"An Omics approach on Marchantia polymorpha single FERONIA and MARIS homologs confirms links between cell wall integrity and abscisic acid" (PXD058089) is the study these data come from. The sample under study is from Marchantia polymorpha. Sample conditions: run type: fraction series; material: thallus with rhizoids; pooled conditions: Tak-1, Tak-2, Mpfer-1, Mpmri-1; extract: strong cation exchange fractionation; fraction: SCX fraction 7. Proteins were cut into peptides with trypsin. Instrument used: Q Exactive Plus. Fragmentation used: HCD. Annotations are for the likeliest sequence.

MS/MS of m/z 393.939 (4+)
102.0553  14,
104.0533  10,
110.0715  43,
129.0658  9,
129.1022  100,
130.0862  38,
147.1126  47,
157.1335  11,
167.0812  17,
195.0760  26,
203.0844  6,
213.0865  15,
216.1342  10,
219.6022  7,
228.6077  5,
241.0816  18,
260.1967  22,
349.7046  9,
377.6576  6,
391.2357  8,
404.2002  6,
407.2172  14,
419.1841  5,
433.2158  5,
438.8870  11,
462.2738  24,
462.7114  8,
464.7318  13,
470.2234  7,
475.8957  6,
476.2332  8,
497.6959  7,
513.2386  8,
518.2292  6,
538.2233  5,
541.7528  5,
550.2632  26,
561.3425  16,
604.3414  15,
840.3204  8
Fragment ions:
y1: 147.11
y2: 260.20
y3: 391.24
y4: 462.27
y5: 561.34
y6^2: 349.70
y7^2: 407.22
y8^2: 464.73
y10^2: 550.26
y12^3: 438.89
y1-H2O: 129.10
y1-NH3: 130.09
y10-NH3^2: 541.75
b2-H2O: 241.08
b4-H2O^2: 228.61
b9-H2O^2: 497.70
a1: 102.06
int AM: 203.08
int SK: 216.13
immonium M: 104.05
immonium H: 110.07
Possible peptides:
1. EESKGNDDHVAMIK 0.99
Calculated mass: 1571.7250 Da
Explained intensity: 71%
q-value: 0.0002
Protein match: 14-3-3 domain-containing protein (AXG93_1130s1190, A0A176VJA6)
Location: 76-89
Species: Marchantia polymorpha